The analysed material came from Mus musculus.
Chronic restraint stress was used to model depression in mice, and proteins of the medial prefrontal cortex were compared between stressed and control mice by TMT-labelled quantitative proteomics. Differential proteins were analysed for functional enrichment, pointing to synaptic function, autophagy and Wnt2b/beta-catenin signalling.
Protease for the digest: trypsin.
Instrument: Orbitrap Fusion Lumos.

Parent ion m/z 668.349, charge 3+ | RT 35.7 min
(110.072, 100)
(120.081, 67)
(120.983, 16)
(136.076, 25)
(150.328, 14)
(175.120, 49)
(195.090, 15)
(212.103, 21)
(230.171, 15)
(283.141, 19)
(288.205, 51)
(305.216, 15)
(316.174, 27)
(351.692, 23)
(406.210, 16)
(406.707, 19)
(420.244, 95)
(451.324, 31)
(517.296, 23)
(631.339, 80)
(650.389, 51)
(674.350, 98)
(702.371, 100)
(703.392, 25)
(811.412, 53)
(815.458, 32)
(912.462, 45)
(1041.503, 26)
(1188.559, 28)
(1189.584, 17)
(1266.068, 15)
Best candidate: [TMTpro]-DPNALFETHGAEEIR 99%
Formula: C81[13C]7H136N22[15N]2O29
Monoisotopic mass: 2002.0081 Da
Explained intensity: 77%
Bond coverage: 11 of 14
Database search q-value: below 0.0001
Order not shown by the fragments: G10-E13
Assignments:
(110.072, 100) H immonium
(120.081, 67) F immonium
(120.983, 16) n/a
(136.076, 25) n/a
(150.328, 14) n/a
(175.120, 49) y1
(195.090, 15) int(HG)
(212.103, 21) int(PN)
(230.171, 15) n/a
(283.141, 19) int(PNA)
(288.205, 51) y2
(305.216, 15) cleaved tag
(316.174, 27) n/a
(351.692, 23) n/a
(406.210, 16) y7^2+
(406.707, 19) n/a
(420.244, 95) b1
(451.324, 31) n/a
(517.296, 23) b2
(631.339, 80) b3
(650.389, 51) n/a
(674.350, 98) y6
(702.371, 100) b4
(703.392, 25) n/a
(811.412, 53) y7
(815.458, 32) b5
(912.462, 45) y8
(1041.503, 26) y9
(1188.559, 28) y10
(1189.584, 17) n/a
(1266.068, 15) n/a